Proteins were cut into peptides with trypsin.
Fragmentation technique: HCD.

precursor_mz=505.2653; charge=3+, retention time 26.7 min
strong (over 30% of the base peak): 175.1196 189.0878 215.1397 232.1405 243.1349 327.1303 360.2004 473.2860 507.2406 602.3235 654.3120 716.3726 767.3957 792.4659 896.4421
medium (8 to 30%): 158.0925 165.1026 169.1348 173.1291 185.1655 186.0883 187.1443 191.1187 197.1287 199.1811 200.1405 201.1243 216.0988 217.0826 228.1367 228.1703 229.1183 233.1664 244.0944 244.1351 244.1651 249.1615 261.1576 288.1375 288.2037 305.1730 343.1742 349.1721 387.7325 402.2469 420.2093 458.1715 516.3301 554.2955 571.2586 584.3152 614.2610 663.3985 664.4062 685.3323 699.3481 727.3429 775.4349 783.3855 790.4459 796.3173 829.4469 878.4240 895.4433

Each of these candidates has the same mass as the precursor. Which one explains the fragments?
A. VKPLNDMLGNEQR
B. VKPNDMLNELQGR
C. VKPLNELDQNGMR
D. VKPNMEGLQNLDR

Select B (VKPNDMLNELQGR). b and y ions that find a matching peak: 3 for A, 11 for B, 2 for C and 3 for D.

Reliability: 0.99
Assigned peaks: {"y1 +R": 175.12, "y2 +G": 232.14, "y3 +Q": 360.20, "y4 +L": 473.29, "y5 +E": 602.32, "y6 +N": 716.37, "y7 +L": 829.45, "b2 +VK": 228.17, "b5 +PND": 554.30, "b6 +M": 685.33, "b6^2": 343.17, "y1-17": 158.09, "y5-18": 584.32, "y6-17": 699.35, "b8-17": 895.44, "internal-PND": 327.13, "internal-PNDM": 458.17, "internal-PNDML": 571.26}